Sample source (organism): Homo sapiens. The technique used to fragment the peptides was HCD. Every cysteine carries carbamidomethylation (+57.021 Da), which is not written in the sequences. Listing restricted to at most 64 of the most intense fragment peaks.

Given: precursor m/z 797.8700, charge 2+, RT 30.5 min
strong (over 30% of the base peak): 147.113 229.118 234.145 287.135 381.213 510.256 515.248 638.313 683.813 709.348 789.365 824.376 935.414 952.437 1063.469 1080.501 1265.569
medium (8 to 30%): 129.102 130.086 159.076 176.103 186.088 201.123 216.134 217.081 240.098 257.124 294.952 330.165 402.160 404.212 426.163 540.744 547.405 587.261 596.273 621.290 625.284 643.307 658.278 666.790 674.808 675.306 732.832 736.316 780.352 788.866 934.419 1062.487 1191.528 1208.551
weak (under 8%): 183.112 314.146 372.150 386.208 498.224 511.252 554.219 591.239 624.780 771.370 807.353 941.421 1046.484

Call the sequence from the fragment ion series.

The uncharged mass of the precursor at m/z 797.8700 (2+) is 1593.725 Da.

The y series is read from the C-terminus and starts from water plus a proton (19.018):
y1 147.113: +128.095 = K
y2 234.145: +87.032 = S
y3 381.213: +147.068 = F
y4 510.256: +129.043 = E
y5 638.313: +128.057 = Q
y6 709.348: +71.035 = A
y7 824.376: +115.028 = D
y8 952.437: +128.061 = Q
y9 1080.501: +128.064 = Q
y10 1208.551: +128.050 = Q
y11 1265.569: +57.018 = G
Whole peptide (MH+) minus the last y ion: 329.16 = an unread stretch

Start at 1.007 (a proton) and follow the b series from the N-terminus:
b2 229.118: +228.111 = a gap consistent with D + L/I, or E + V, or M + P
b3 330.165: +101.047 = T
b5 515.248: +185.083 = a gap consistent with A + N, or G + Q
b6 643.307: +128.059 = Q
b7 771.370: +128.063 = Q

The steps fix <gap 228.111>TGQQQDAQEFSK, where a mass stands for residues that they leave open.

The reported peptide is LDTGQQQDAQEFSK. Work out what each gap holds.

LD weighs 228.111, for the gap of 228.111.
Whole peptide: calculated 1593.727 Da, measured 1593.725.

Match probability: 99%
Explained peaks: y1-H2O (129.10), y1-NH3 (130.09), y1 (147.11), internal-TG (159.08), internal-GQ (186.09), a2 (201.12), y2-H2O (216.13), internal-DT (217.08), b2 (229.12), y2 (234.15), internal-QQ (257.12), internal-TGQ (287.14), internal-GQQ (314.15), b3 (330.17), internal-QQD (372.15), y3 (381.21), internal-DTGQ (402.16), b5-NH3 (498.22), y4 (510.26), b5 (515.25), y9++ (540.74), y10-NH3++ (596.27), y5-NH3 (621.29), y11-NH3++ (624.78), b6-H2O (625.28), y5 (638.31), b6 (643.31), y12-H2O++ (674.81), y12-NH3++ (675.31), y12++ (683.81), y6 (709.35), b7 (771.37), precursor-H2O++ (788.87), precursor-NH3++ (789.37), y7-NH3 (807.35), y7 (824.38), y8-H2O (934.42), y8-NH3 (935.41), y8 (952.44), y9-H2O (1062.49), y9-NH3 (1063.47), y9 (1080.50), y10-NH3 (1191.53), y10 (1208.55), y11 (1265.57)